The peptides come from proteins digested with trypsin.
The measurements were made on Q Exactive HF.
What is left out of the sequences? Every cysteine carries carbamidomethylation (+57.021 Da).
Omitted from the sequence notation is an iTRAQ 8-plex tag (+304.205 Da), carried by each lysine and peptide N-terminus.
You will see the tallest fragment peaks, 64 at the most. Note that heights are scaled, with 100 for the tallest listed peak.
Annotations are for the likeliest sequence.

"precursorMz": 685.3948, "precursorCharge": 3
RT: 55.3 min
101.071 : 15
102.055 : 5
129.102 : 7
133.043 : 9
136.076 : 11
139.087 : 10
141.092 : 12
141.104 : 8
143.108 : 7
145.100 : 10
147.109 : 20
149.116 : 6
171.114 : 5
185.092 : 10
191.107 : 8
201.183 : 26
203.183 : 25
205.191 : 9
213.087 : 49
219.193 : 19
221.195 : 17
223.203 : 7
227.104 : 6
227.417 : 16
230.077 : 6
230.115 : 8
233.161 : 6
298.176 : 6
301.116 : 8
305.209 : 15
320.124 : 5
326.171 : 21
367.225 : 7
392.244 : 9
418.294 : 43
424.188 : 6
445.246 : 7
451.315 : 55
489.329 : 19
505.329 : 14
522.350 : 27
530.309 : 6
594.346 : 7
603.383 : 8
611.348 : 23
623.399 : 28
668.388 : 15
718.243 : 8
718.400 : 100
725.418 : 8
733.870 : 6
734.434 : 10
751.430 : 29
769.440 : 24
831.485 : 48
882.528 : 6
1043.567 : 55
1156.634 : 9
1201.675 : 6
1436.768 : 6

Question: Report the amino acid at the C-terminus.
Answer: K (lysine).

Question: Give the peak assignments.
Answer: y1 +K at 451.315, y2 +A at 522.350, y3 +T at 623.399, b1 +L at 418.294, b2 +A at 489.329, b3 +N at 603.383, b4 +D at 718.400, b5 +L at 831.485, b7 +PD at 1043.567, b8 +L at 1156.634, y2-17 at 505.329, y4-17 at 734.434, y4-18^2+ at 367.225, internal-PD-28 at 185.092, internal-PD at 213.087, internal-ND at 230.077, internal-DLP at 326.171, Q immonium at 101.071, intact tag at 305.209

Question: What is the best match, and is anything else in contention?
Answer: LANDLPDLFQTAK
Est. probability: 99%
Lower-ranked matches: none in contention

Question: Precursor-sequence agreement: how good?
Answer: Since the calculated m/z is 685.3962, the error works out to -2.1 ppm.

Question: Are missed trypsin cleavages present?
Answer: None.